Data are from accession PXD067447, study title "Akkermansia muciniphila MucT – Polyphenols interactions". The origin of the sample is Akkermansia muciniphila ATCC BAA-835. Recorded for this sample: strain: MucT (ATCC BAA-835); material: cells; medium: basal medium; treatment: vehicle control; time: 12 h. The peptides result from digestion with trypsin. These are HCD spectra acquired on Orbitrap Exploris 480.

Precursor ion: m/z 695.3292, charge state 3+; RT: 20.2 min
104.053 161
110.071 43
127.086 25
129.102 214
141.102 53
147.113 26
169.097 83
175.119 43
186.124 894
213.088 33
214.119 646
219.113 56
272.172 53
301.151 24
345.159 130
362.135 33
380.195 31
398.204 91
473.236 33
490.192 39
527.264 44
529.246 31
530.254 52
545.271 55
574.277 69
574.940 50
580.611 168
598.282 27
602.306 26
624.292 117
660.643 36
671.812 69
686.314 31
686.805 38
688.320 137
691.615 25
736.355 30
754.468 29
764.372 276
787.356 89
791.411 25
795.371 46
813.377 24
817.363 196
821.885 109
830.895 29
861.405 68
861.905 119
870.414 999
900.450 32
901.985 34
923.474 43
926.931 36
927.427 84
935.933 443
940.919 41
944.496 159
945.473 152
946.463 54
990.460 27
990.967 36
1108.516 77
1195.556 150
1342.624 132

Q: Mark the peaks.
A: 104.053 -> imm(M), 175.119 -> y1, 186.124 -> a2, 213.088 -> PD internal, 214.119 -> b2, 272.172 -> y2, 301.151 -> DGK internal, 345.159 -> b3, 398.204 -> PDGK internal, 473.236 -> y8++, 545.271 -> PDGKF internal, 574.277 -> y5, 580.611 -> y15+++, 598.282 -> y10++, 624.292 -> y16+++, 671.812 -> y11++, 688.320 -> y6, 764.372 -> y13++, 813.377 -> y14-NH3++, 817.363 -> y7, 821.885 -> y14++, 861.405 -> y15-H2O++, 861.905 -> y15-NH3++, 870.414 -> y15++, 926.931 -> y16-H2O++, 927.427 -> y16-NH3++, 935.933 -> y16++, 1108.516 -> y9, 1195.556 -> y10, 1342.624 -> y11

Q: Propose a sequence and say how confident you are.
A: NVMPDGKFSYKENGNMPR
Probability correct: 0.99
Runners-up: nothing close